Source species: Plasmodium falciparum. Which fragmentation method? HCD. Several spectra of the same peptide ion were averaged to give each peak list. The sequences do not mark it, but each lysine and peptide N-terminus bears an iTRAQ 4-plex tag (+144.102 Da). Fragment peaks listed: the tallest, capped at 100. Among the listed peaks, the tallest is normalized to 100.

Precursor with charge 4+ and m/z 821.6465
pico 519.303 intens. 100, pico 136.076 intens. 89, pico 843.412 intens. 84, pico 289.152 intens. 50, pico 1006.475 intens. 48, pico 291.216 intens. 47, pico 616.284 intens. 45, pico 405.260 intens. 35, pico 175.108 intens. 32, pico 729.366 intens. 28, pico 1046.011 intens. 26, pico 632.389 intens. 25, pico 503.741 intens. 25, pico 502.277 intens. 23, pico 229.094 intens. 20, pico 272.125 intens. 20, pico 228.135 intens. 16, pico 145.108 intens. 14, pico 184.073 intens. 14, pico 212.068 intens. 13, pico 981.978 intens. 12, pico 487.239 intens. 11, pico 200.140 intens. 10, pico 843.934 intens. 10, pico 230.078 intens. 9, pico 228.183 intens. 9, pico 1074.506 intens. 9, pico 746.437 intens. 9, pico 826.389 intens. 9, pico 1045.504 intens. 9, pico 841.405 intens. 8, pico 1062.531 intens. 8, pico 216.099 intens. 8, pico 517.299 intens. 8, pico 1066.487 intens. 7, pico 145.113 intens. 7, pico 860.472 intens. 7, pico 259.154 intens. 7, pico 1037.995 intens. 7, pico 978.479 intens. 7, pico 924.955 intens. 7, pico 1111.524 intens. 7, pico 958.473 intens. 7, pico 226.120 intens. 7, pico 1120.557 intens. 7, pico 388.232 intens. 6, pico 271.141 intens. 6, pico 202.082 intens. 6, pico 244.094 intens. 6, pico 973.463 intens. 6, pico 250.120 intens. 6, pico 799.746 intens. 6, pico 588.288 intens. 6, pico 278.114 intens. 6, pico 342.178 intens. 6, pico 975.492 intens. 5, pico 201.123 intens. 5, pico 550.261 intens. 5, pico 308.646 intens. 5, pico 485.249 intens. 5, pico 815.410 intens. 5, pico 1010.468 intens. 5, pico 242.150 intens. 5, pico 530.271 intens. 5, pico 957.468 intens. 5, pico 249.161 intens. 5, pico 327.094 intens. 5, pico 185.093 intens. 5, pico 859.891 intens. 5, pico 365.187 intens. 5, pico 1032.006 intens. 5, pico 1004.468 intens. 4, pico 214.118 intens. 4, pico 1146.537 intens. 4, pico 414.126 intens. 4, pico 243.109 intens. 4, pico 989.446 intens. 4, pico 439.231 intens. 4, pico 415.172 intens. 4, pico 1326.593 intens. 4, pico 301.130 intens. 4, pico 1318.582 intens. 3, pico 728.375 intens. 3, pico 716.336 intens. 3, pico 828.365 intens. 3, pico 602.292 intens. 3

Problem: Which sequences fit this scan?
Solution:
  NNNELNYIQSTLHYNQMSDNNINNK | 0.99

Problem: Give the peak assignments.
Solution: Y immonium 136.076; cleaved tag 145.108; int(LN-28) 200.140; int(DN-28) 202.082; int(QS) 216.099; int(LN) 228.135; int(NN) 229.094; int(DN) 230.078; int(IQ) 242.150; int(NQ) 243.109; int(NE) 244.094; int(NY-28) 250.120; b1 259.154; int(NY) 278.114; y1 291.216; int(HY) 301.130; int(NNI) 342.178; y2-17 388.232; y2 405.260; int(HYN) 415.172; int(STLH) 439.231; b3 487.239; y3-17 502.277; y3 519.303; y9-18^2 588.288; b4 616.284; y4 632.389; b5 729.366; y5 746.437; a6 815.410; b6-17 826.389; b6 843.412; y13-17^2 859.891; y6 860.472; b14^2 924.955; y7-17 958.473; b15-17^2 973.463; y7 975.492; a7 978.479; b15^2 981.978; b7-17 989.446; b7 1006.475; y16-17^2 1010.468; y8-17 1045.504; b16^2 1046.011; y8 1062.531; y17-17^2 1074.506; b17^2 1111.524; b18-17^2 1146.537; b21^2 1326.593

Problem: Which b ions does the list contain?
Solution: b1, b3, b4, b5, b6, b7, b14, b15, b16, b17 and b21.

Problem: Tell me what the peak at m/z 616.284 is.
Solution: The m/z 616.284 peak is b4, meaning the first 4 residues (NNNE), charge 1+.